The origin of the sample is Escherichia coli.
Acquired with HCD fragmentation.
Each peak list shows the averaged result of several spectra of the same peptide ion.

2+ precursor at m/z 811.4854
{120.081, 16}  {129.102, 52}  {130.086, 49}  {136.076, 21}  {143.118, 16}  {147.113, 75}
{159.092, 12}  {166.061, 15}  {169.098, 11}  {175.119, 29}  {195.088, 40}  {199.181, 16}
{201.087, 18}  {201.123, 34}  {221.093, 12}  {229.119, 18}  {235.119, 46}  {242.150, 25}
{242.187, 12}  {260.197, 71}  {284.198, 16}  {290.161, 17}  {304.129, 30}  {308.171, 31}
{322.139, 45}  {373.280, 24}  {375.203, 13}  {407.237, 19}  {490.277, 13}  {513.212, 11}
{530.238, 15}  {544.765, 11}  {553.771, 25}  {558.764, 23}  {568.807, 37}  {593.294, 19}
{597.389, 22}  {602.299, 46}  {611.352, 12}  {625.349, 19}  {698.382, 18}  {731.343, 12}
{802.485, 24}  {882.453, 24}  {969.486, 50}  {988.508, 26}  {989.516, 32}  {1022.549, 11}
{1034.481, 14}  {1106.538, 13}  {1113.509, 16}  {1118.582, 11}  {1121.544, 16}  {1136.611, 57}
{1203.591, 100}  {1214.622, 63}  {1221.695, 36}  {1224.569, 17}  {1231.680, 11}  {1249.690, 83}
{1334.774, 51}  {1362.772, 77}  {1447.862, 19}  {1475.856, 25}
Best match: EVAEIRPQVGGIIIK
Posterior probability: 0.99
Other contenders: n/a
Modified residues: none
Chemical formula: C73H128N20O21
Backbone bonds with an ion: 7 of 14
Taxon: Escherichia coli
Order not shown by the fragments: E1-V2, A3-E4, I5-R6, P7-G11
Matched peaks: 147.11 y1 | 260.20 y2 | 373.28 y3 | 597.39 y11++ | 229.12 b2 | 698.38 b6 | 1136.61 b11 | 568.81 b11++ | 1249.69 b12 | 625.35 b12++ | 1362.77 b13 | 1475.86 b14 | 129.10 y1-H2O | 130.09 y1-NH3 | 242.19 y2-H2O | 1231.68 b12-H2O | 201.12 a2 | 1221.70 a12 | 1334.77 a13 | 1447.86 a14 | 802.49 p-H2O++ | 284.20 internal GII